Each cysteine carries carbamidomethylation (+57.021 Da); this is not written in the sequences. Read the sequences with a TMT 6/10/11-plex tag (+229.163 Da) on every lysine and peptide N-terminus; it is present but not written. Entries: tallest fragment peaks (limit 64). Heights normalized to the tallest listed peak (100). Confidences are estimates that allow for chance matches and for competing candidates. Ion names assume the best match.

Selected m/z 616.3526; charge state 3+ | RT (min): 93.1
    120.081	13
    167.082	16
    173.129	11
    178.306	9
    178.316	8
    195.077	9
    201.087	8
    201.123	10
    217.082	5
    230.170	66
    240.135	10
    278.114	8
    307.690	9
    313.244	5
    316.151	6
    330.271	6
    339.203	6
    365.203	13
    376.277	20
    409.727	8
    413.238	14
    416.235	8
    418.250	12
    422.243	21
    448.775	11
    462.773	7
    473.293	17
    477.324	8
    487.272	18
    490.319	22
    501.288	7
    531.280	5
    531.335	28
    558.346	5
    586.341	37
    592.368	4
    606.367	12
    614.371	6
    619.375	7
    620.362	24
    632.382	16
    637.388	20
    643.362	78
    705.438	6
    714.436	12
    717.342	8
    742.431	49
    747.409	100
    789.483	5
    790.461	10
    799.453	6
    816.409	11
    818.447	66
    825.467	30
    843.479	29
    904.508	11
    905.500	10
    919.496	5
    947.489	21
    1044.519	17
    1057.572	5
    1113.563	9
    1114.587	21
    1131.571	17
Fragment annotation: no assignments
Best hit: not identified

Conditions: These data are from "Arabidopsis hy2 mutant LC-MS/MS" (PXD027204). Species sampled: Arabidopsis thaliana. The sample: strain: Col-4; material: seedlings; genotype: wild type; medium: half-strength Murashige and Skoog, 1% sucrose, agar; fraction: 5. Proteolysis: trypsin. The instrument was Orbitrap Fusion Lumos, and the fragmentation method was HCD.